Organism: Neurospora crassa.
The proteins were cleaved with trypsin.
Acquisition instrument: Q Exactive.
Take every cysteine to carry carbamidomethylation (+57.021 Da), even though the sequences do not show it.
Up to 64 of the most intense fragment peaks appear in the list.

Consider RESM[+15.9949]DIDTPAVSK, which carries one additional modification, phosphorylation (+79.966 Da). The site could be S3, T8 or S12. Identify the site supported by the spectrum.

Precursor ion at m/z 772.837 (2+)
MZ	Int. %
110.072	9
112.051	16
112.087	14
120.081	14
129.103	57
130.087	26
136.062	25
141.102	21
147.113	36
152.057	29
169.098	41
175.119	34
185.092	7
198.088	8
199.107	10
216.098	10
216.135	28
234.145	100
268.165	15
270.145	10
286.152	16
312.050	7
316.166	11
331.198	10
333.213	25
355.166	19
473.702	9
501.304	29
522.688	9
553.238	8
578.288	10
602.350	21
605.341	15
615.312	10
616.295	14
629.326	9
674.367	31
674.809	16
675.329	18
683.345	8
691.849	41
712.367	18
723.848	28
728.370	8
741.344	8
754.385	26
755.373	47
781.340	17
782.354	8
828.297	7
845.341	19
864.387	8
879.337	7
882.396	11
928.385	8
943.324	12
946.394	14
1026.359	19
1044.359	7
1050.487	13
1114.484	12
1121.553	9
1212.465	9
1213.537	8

Putting the modification on S3 matches y6 at 602.350, b6 at 828.297 and b7 at 943.324; putting it on T8 does not. S3, not S12, is consistent with y2 at 234.145, y3 at 333.213 and y5 at 501.304. Position of the modification: S3. Written out: RES[+79.9663]M[+15.9949]DIDTPAVSK.

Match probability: 99%
Ion assignments: y1 = 147.113 | y2 = 234.145 | y3 = 333.213 | y5 = 501.304 | y6 = 602.350 | b2 = 286.152 | b6 = 828.297 | b7 = 943.324 | b8 = 1044.359 | b8^2 = 522.688 | b10 = 1212.465 | y1-H2O = 129.103 | y1-NH3 = 130.087 | y2-H2O = 216.135 | b7-H3PO4 = 845.341 | b8-H3PO4 = 946.394 | b8-H2O = 1026.359 | b8-H3PO4^2 = 473.702 | b10-H3PO4 = 1114.484 | b11-H3PO4 = 1213.537 | parent-H3PO4^2 = 723.848 | int(PAV) = 268.165 | int(TPA) = 270.145 | immonium R-NH3 = 112.087